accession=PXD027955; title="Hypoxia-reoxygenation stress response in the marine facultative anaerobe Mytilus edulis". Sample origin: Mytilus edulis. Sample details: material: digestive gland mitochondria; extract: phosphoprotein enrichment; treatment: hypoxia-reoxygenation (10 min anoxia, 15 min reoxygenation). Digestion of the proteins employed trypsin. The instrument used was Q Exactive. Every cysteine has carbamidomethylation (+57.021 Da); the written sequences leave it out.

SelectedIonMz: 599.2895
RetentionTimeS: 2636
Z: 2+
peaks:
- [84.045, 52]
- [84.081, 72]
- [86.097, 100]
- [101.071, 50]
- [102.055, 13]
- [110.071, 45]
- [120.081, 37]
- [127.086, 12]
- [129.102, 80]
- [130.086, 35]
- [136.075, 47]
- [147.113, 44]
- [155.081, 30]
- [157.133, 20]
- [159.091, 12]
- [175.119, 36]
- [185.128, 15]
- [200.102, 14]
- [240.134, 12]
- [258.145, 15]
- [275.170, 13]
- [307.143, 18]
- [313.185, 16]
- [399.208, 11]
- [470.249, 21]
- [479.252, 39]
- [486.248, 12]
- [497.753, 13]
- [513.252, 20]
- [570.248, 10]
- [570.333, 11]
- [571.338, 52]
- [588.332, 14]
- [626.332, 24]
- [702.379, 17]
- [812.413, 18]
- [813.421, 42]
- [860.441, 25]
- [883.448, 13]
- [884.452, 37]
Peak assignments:
147.113  y1+ +K
275.170  y2+ +Q
588.332  y5+ +AEI
702.379  y6+ +N
860.441  y8+ +GT
479.252  y9++ +P
129.102  y1-H2O+
130.086  y1-NH3+
258.145  y2-NH3+
470.249  y9-H2O++
84.045  a1+
570.248  internal PGTNAE
84.081  Imm-K-NH3
86.097  Imm-L/I
101.071  Imm-Q
102.055  Imm-E
Peptide: (pyro)-QEPGTNAEIQK [99%]
Modifications: cyclisation to pyroglutamate on the N-terminus
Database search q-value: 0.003
Measured neutral mass: 1196.564 Da
Order not fixed by the main ion series: Q1-E2, G4-T5, A7-I9
Probable second peptide in the scan: LAQAWLNSHR, charge 2, m/z 598.32; its peaks: y1+ 175.119, b2+ 185.128, b3+ 313.185, y3+ 399.208, y4+ 513.252, y5+ 626.332, y6+ 812.413, y7+ 883.448